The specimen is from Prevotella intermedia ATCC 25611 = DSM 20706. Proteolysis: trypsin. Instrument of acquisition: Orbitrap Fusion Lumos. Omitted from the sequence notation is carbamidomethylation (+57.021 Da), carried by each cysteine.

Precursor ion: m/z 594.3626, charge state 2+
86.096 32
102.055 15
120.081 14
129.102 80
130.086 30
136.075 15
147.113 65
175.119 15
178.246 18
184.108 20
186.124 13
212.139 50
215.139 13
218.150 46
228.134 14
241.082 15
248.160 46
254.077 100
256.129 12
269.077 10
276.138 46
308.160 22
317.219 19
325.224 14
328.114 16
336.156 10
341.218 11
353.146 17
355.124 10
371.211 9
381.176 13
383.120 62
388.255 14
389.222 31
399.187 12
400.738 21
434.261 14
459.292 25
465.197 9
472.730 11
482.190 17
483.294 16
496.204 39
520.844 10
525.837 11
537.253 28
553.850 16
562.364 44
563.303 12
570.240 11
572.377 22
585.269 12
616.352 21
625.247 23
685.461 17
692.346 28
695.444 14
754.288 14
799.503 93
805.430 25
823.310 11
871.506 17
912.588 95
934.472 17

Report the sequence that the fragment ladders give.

The precursor ion (m/z 594.3626, charge 2+) has a neutral mass of 1186.711 Da.

From a start of water plus a proton (19.018), the y ions read from the C-terminal end:
y1 147.113: +128.095 = K
y2 218.150: +71.037 = A
y3 317.219: +99.069 = V
y4 388.255: +71.036 = A
y5 459.292: +71.037 = A
y6 572.377: +113.085 = L/I
y7 685.461: +113.084 = L/I
y8 799.503: +114.042 = N
y9 912.588: +113.085 = L/I
From the final y ion to the full peptide (MH+): 275.13 = a gap (could be F + Q, or K + M(+15.99), in either order)

We read the b series from the N-terminus, starting from a proton (1.007):
b2 276.138: +275.131 = a gap (could be F + Q, or K + M(+15.99), in either order)
b3 389.222: +113.084 = L/I
b5 616.352: +227.130 = a gap (could be A + R, or L/I + N, or Q + V, in either order)
b(n) 871.506: +255.154 = a gap (could be R + V, in either order)
Last b ion to MH+ minus water: 298.20 = residues left unassigned

Result: [gap 275.131]LNLLAAVAK, incomplete where a mass is shown. I and L are not distinguished.

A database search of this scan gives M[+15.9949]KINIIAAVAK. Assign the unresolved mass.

275.131 = M[+15.9949]K (calculated 275.130)
The peptide's calculated mass is 1186.711 Da.

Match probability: 0.99
Fragment matches:
m/z 147.113: y(1)
m/z 218.150: y(2)
m/z 317.219: y(3)
m/z 388.255: y(4)
m/z 459.292: y(5)
m/z 572.377: y(6)
m/z 685.461: y(7)
m/z 799.503: y(8)
m/z 912.588: y(9)
m/z 520.844: y(10)^2
m/z 276.138: b(2)
m/z 389.222: b(3)
m/z 616.352: b(5)
m/z 400.738: b(7)^2
m/z 871.506: b(8)
m/z 129.102: y(1)-H2O
m/z 130.086: y(1)-NH3
m/z 212.139: b(2)-CH4SO
m/z 325.224: b(3)-CH4SO
m/z 371.211: b(3)-H2O
m/z 562.364: precursor-CH4SO^2
m/z 341.218: int INI
m/z 86.096: immonium L/I